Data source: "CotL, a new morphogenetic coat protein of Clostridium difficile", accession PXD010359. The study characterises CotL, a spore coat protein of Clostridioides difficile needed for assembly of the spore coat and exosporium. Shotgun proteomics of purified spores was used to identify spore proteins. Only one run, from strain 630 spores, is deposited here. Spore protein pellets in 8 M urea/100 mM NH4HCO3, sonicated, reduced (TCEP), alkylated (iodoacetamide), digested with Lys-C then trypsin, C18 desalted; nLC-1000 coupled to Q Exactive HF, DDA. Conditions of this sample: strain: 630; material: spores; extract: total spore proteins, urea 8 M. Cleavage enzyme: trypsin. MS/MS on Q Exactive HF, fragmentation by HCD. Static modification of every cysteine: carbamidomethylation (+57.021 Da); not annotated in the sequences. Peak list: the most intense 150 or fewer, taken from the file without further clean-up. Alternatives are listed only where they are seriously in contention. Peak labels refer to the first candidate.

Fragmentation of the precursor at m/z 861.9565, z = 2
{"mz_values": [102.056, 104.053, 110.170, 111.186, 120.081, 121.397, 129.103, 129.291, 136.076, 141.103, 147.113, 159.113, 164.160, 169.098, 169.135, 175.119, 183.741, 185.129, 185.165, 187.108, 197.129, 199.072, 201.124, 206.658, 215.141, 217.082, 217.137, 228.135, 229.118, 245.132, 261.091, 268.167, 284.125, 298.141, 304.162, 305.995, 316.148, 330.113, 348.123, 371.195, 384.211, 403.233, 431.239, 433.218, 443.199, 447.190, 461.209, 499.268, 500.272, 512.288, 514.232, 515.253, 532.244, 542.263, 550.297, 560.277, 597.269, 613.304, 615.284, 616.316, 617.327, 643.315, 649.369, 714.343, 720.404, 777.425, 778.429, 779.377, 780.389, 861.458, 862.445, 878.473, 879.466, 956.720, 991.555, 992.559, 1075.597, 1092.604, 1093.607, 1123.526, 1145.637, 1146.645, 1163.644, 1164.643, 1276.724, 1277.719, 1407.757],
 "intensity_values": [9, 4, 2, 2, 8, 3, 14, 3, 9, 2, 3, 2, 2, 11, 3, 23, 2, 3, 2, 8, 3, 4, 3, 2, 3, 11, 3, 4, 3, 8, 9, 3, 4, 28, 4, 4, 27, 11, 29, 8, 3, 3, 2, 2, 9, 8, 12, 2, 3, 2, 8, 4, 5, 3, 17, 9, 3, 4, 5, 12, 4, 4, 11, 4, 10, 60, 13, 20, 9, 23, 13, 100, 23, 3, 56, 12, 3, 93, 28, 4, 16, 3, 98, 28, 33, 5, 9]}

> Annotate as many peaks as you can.
175.119 is y1 | 304.162 is y2 | 403.233 is y3 | 550.297 is y4 | 649.369 is y5 | 720.404 is y6 | 777.425 is y7 | 878.473 is y8 | 991.555 is y9 | 1092.604 is y10 | 1163.644 is y11 | 1276.724 is y12 | 1407.757 is y13 | 187.108 is b2 | 316.148 is b3 | 447.190 is b4 | 560.277 is b5 | 1145.637 is y11-H2O | 169.098 is b2-H2O | 298.141 is b3-H2O | 542.263 is b5-H2O | 613.304 is b6-H2O | 714.343 is b7-H2O | 159.113 is a2 | 185.129 is internal LA | 197.129 is internal TL-H2O | 199.072 is internal SE-H2O | 201.124 is internal VE-CO | 215.141 is internal TL | 217.082 is internal SE | 217.137 is internal ML-CO | 228.135 is internal GAV | 229.118 is internal VE | 245.132 is internal ML | 261.091 is internal EM | 330.113 is internal SEM-H2O | 348.123 is internal SEM | 461.209 is internal SEML | 102.056 is E immonium | 104.053 is M immonium | 120.081 is F immonium | 778.429 is y7 13C | 992.559 is y9 13C | 1093.607 is y10 13C | 1146.645 is y11-H2O 13C | 1164.643 is y11 13C | 1277.719 is y12 13C

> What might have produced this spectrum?
  VSEMLATLTGAVFVER: 0.99

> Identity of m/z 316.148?
Assignment for m/z 316.148: b3, i.e. the first 3 residues (VSE), charge 1+.

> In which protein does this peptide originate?
Ferredoxin/flavodoxin oxidoreductase,beta subunit (CD630_01170, Q18CK7), residues 160 to 175.